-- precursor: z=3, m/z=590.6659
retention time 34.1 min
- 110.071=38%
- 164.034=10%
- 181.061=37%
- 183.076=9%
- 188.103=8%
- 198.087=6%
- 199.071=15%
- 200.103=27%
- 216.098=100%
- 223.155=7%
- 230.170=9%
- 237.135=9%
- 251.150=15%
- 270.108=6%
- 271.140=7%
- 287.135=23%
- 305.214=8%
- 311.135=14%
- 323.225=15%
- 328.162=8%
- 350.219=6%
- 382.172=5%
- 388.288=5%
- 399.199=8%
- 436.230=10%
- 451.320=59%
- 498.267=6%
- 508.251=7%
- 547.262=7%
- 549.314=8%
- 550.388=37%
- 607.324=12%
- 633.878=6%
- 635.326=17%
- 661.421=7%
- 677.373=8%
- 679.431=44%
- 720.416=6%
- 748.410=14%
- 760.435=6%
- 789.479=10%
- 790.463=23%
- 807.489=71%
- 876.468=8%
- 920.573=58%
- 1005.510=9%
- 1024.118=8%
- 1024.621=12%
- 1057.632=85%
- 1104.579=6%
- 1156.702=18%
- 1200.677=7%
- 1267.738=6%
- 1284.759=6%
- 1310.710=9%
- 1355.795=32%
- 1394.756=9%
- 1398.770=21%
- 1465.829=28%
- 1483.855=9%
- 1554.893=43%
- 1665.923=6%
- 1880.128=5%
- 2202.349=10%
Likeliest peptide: SQAQAQVHLQEVK(tmtpro) (99%)
Modifications: a TMTpro tag on K13
Monoisotopic mass: 1768.9756 Da
Mass error: +0.1 ppm
Backbone bonds with an ion: 11 of 12
Source protein: Synaptotagmin-5 (Syt5, P47861)
Protein positions: 63-75
Measured neutral mass: 1768.976 Da
Order not fixed by the main ion series: S1-Q2
Peak labels: 110.071 imm(H) | 188.103 a2 | 198.087 b2-H2O | 199.071 b2-NH3 | 200.103 internal QA | 216.098 b2 | 223.155 internal HL-CO | 237.135 internal VH | 251.150 internal HL | 270.108 b3-NH3 | 271.140 internal AQA | 287.135 b3 | 305.214 intact tag | 328.162 internal QAQ | 350.219 internal VHL | 399.199 internal QAQA | 436.230 internal AQVH | 451.320 y1 | 508.251 internal HLQE | 550.388 y2 | 633.878 y8-H2O++ | 661.421 y3-H2O | 679.431 y3 | 789.479 y4-H2O | 790.463 y4-NH3 | 807.489 y4 | 920.573 y5 | 1057.632 y6 | 1156.702 y7 | 1267.738 y8-NH3 | 1284.759 y8 | 1355.795 y9 | 1483.855 y10 | 1554.893 y11 | 1665.923 y12-NH3

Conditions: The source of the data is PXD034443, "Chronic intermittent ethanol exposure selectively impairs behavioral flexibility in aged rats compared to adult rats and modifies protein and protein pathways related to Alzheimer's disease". The analysed material came from Rattus norvegicus. Conditions of this sample: material: hippocampus; time: young adult (8 weeks old at start); tmt mix: ethanol gavage and water gavage rats; fraction: 13. Proteins were cut into peptides with trypsin. Instrument for these spectra: Q Exactive HF.